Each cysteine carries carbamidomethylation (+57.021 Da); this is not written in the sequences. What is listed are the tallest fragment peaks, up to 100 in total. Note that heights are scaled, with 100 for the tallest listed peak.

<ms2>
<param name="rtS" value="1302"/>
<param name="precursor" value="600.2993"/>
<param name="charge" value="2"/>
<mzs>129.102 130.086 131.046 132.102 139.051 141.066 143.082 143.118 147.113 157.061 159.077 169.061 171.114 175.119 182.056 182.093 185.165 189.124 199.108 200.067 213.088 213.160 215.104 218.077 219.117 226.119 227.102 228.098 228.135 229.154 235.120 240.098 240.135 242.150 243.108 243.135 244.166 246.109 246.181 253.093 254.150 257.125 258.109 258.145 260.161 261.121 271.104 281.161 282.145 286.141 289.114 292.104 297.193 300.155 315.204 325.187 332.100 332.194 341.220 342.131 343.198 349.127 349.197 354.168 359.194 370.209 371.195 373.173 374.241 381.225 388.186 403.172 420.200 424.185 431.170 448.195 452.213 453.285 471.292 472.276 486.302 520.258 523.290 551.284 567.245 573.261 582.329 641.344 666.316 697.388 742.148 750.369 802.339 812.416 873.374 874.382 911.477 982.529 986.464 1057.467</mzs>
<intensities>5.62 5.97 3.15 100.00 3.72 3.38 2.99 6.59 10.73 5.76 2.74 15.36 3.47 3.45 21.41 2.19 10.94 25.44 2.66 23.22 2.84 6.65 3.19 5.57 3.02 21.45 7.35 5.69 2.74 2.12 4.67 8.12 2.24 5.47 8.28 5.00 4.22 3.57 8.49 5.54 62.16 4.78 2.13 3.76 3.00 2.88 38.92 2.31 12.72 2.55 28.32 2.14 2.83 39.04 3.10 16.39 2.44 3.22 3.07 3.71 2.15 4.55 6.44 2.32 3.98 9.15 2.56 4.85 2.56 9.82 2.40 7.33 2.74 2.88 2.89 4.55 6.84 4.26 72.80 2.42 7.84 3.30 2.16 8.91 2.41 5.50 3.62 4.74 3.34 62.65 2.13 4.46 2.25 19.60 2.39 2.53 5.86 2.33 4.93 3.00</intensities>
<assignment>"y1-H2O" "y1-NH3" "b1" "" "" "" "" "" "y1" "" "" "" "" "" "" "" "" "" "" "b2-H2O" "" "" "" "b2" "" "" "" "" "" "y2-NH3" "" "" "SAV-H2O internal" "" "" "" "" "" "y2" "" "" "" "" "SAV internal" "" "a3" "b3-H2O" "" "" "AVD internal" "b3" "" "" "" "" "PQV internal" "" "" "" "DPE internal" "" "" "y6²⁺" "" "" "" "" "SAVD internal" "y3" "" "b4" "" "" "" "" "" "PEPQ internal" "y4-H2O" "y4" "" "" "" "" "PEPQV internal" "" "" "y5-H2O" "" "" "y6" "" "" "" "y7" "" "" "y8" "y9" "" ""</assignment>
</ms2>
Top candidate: [Carbamyl]-SSAVDPEPQVK
Chance of being right: 99%
Modifications: carbamylation on the N-terminus
Elemental formula: C50H82N14O20
Calculated monoisotopic mass: 1198.5830 Da
Error: +0.9 ppm
Share of listed intensity explained: 40%
Cleavages seen: 9 of 10
Protein: Heterochromatin protein 1-binding protein 3 (HP1BP3, Q5SSJ5)
Position in protein: 248-258
Observed mass: 1198.584 Da
Order taken from the database: P6-E7

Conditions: The sample originates from Homo sapiens. Experimental condition: clinical group: histologically normal; time: adult; material: monocytes; extract: basic reversed-phase peptide fractionation; method: basic reversed-phase fractionation, LTQ Orbitrap Elite; fraction: 06. Enzyme: trypsin. The experiment used HCD for fragmentation.